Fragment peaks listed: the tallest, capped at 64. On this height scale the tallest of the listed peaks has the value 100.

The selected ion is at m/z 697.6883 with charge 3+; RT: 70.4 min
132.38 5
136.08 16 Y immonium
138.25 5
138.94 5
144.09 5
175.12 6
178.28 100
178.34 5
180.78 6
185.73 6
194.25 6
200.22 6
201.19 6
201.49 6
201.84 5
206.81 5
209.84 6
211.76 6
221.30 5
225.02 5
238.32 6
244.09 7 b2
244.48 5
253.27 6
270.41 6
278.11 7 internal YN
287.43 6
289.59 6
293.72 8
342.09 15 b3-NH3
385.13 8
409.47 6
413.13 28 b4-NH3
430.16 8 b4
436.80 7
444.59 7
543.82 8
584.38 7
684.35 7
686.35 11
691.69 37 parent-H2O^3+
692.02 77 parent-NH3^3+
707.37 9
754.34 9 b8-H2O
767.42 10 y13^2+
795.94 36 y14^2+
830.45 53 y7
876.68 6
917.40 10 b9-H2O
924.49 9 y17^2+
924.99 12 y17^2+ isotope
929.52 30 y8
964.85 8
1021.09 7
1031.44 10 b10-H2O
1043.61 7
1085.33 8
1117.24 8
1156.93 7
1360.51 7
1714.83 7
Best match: QDDAAGTLYNIVGFQTHLK [90%]
Monoisotopic mass: 2090.0433 Da
Error: -0.1 ppm
Intensity explained: 50%
Cleavages seen: 6 of 18
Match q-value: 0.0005
Species: Bacillus subtilis
Measured neutral mass: 2090.043 Da

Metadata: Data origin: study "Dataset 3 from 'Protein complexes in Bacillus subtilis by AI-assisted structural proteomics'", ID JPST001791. Source species: Bacillus subtilis subsp. subtilis str. 168. Recorded for this sample: strain: 168; material: cells, soluble proteome; treatment: in-cell crosslinking with DSSO; extract: crosslinked peptides enriched by cation exchange and size exclusion chromatography. The proteins were cleaved with trypsin. The mass spectrometer was Orbitrap Fusion Lumos.